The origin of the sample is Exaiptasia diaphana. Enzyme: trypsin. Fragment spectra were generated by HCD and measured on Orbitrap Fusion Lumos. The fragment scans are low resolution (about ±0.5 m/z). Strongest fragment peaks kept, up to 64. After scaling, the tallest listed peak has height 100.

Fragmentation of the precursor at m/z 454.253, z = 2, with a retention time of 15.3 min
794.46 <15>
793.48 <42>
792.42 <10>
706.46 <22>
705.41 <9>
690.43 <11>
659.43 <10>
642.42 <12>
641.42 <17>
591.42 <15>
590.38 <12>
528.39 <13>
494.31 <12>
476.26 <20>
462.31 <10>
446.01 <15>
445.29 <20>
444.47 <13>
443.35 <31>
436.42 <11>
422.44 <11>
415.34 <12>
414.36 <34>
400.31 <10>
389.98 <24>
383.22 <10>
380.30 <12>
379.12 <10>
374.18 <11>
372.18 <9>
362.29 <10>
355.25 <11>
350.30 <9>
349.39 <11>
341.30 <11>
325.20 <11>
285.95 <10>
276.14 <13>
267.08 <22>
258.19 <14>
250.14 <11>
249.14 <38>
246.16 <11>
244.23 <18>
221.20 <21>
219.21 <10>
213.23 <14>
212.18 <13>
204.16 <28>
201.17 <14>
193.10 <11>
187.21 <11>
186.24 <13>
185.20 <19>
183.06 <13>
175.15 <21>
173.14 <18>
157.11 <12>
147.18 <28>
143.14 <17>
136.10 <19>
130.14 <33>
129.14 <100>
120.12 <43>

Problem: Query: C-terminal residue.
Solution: K, lysine.

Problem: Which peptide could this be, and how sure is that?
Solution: EHINPLGK 99%

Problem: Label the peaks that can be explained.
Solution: y1-H2O+ (129.14), y1+ (147.18), y2+ (204.16), b2-H2O+ (249.14), b2+ (267.08), b3-H2O+ (362.29), b3+ (380.30), y4+ (414.36), y4+ M+1 (415.34), prec-H2O++ (445.29), b4-H2O+ (476.26), b4+ (494.31), y5+ (528.39), b5+ (591.42), y6+ (641.42)